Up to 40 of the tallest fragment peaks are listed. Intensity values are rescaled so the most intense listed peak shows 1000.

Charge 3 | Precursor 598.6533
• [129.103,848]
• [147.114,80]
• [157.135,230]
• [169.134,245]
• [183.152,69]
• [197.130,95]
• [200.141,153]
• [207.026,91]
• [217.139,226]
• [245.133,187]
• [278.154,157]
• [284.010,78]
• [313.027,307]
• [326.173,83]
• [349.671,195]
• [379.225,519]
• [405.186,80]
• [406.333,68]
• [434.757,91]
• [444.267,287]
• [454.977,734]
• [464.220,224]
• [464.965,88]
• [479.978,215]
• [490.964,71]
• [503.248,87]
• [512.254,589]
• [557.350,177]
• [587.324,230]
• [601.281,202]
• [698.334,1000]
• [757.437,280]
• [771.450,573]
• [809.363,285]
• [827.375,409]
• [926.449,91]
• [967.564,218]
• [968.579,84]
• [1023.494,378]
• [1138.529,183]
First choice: ALKMIVDPVEPHGEMK, 0.99
Mods: none; Monoisotopic mass: 1792.9216 Da; Precursor error: +9.2 ppm; Intensity explained: 71%; Protein match: Transcription intermediary factor 1-beta (TRIM28, Q13263); Protein positions: 375-390; Organism: Homo sapiens
Annotation: y1-H2O 129.103, y1 147.114, a2 157.135, PV-CO internal 169.134, PV internal 197.130, MI-CO internal 217.139, MI internal 245.133, y2 278.154, PVE internal 326.173, y6++ 349.671, y7-H2O++ 405.186, b8++ 434.757, b4 444.267, y4 464.220, y9-H2O++ 503.248, y9++ 512.254, b5 557.350, y5 601.281, y6 698.334, b7 771.450, y7-H2O 809.363, y7 827.375, y8 926.449, b9 967.564, y9 1023.494, y10 1138.529

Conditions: The sample was taken from Homo sapiens. Digestion: trypsin. Fragmentation mode: HCD.